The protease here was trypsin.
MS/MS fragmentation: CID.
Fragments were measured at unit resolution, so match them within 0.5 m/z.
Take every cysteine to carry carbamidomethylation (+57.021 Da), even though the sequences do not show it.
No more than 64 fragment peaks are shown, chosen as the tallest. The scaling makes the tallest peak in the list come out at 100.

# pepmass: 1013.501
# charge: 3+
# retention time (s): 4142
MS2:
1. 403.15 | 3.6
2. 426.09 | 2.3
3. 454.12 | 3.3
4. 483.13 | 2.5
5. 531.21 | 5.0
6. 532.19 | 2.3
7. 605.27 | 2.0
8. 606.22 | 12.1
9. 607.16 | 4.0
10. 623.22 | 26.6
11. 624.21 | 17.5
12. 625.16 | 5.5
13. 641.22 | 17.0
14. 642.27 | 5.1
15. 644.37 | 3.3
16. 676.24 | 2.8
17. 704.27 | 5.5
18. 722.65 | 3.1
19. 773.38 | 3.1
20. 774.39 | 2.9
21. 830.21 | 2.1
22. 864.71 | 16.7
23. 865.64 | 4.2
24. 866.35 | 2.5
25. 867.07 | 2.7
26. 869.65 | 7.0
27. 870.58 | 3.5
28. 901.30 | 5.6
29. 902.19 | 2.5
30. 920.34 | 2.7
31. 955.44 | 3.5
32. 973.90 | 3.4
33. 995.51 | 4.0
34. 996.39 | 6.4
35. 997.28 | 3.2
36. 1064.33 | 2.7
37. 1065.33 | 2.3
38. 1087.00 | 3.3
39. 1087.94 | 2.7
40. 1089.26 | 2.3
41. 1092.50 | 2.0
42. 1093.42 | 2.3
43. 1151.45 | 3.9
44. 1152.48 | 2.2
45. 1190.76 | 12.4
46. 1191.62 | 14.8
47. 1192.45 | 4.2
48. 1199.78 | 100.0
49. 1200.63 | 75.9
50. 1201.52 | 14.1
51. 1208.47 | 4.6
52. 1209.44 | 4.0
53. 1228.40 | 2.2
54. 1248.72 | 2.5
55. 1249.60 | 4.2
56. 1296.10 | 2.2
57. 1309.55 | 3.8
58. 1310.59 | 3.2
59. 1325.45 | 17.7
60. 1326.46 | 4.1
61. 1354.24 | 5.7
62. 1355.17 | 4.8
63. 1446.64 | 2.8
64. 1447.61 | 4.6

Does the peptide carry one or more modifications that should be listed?
No modifications to list.

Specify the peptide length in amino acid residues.
The peptide is 29 residues long.

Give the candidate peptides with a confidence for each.
1. GTPTNAVPGAQVSSLWYTGSYQELQANAK (high)

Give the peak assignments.
ion	m/z
y4	403.15
y5	531.21
y6	644.37
y7	773.38
y8	901.30
y9	1064.33
y10	1151.45
y11	1208.47
y12	1309.55
y19++	1087.00
y22++	1199.78
b7	641.22
b10	866.35
b12	1093.42
b26++	1354.24
b28++	1446.64
y22-H2O++	1190.76
b5-NH3	454.12
b7-H2O	623.22
y5 iso1	532.19
b7 iso1	642.27
y8 iso1	902.19
y9 iso1	1065.33
y10 iso1	1152.48
y11 iso1	1209.44
y12 iso1	1310.59

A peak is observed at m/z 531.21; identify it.
What appears at m/z 531.21 is y5, namely the last 5 residues (QANAK), charge 1+.

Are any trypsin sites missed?
Zero missed sites.